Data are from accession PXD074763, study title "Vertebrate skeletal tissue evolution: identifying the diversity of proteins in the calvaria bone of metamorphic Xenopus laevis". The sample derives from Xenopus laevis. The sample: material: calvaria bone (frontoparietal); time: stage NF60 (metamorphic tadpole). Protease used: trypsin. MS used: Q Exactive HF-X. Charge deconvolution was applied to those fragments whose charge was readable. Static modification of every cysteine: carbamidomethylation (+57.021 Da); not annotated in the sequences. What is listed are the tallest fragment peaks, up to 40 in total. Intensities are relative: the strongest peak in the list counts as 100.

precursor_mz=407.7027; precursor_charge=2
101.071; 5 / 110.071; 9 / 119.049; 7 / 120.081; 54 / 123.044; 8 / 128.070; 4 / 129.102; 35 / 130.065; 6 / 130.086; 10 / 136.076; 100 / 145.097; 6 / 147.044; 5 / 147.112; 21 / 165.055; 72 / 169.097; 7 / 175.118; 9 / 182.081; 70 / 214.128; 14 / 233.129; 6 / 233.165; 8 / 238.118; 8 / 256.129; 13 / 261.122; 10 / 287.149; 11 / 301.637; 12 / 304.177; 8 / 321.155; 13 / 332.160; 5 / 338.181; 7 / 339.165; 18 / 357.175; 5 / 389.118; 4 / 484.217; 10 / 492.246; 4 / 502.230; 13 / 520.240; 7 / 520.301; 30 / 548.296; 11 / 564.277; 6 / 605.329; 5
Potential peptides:
- YPASTIY (confidence 90%)
Mods: none
Mass error: -0.0 ppm
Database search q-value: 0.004
Precursor neutral mass: 813.391 Da
Fragment matches: 136.076 (imm(Y)) | 182.081 (y1) | 233.129 (a2) | 238.118 (internal PAS-H2O) | 256.129 (internal PAS) | 261.122 (b2) | 332.160 (b3) | 357.175 (internal PAST) | 492.246 (a5) | 502.230 (b5-H2O) | 520.240 (b5)